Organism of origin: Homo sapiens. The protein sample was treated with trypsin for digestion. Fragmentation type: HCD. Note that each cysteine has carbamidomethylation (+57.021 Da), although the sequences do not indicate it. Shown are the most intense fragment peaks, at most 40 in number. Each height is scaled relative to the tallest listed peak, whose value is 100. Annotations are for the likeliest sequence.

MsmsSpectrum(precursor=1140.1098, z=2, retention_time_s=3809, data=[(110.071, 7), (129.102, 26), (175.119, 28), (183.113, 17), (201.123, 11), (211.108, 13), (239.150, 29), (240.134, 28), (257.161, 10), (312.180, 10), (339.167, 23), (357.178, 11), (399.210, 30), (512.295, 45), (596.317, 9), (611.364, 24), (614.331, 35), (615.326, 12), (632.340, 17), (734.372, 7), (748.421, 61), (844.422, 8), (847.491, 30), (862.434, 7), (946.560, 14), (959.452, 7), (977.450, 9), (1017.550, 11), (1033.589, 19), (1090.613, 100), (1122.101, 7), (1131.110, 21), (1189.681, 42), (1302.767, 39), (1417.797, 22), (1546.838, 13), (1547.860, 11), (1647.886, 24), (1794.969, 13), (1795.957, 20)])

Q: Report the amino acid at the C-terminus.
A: The residue is arginine (R).

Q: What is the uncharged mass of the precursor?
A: 2278.205 Da, calculated as (m/z − 1.00728) × 2.

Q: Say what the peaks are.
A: 175.119 (y1), 312.180 (y2), 399.210 (y3), 512.295 (y4), 611.364 (y5), 748.421 (y6), 847.491 (y7), 946.560 (y8), 1033.589 (y9), 1090.613 (y10), 1189.681 (y11), 1302.767 (y12), 1417.797 (y13), 1546.838 (y14), 1647.886 (y15), 1794.969 (y16), 357.178 (b3), 632.340 (b5), 862.434 (b7), 977.450 (b8), 1017.550 (y18-NH3^2+), 211.108 (b2-H2O), 339.167 (b3-H2O), 614.331 (b5-H2O), 844.422 (b7-H2O), 959.452 (b8-H2O), 201.123 (a2), 1131.110 (parent-H2O^2+), 257.161 (internal-QK), 110.071 (Imm-H)

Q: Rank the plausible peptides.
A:
#1 EVQKFTEDLVGSVVHVLSHR: 99%